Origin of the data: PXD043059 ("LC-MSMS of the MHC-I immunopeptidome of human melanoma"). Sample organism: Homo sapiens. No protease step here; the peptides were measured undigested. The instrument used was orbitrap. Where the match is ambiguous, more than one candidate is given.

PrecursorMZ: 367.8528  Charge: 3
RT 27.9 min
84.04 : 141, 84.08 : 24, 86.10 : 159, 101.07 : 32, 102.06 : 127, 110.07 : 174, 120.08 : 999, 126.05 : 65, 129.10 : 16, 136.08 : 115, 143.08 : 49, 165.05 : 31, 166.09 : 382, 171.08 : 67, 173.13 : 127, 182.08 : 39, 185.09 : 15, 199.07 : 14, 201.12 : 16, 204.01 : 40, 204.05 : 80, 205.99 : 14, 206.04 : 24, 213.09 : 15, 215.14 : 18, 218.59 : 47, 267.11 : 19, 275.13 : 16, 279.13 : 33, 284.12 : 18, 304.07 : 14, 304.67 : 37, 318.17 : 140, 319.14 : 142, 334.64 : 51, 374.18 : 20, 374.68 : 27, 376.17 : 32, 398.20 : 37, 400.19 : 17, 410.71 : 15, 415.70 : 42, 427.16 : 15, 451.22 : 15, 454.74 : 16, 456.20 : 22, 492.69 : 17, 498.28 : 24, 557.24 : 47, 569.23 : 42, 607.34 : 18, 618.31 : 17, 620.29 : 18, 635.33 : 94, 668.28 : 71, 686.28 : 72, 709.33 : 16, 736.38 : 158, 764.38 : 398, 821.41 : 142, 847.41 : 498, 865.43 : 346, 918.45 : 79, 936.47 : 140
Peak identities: y1 +F = 166.09, b4 = 498.28, b5 +H = 635.33, b5^2+ = 318.17, b6 +E = 764.38, b7 +T = 865.43, b8 +A = 936.47, b5-17 = 618.31, b6-17^2+ = 374.18, b7-18 = 847.41, b8-18 = 918.45, a5 = 607.34, a6 = 736.38, int HE = 267.11, Imm-Q = 101.07, Imm-E = 102.06, Imm-H = 110.07, Imm-F = 120.08
Call: VQRNHETAF [99%]
Molecular formula: C47H72N16O15; Monoisotopic mass: 1100.5363 Da; Share of listed intensity explained: 64%; Bonds covered: 5 of 8; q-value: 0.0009; From protein: Induced myeloid leukemia cell differentiation protein Mcl-1 (MCL1, Q07820); Protein's organism: Homo sapiens; Residues whose order the peaks leave open: V1-N4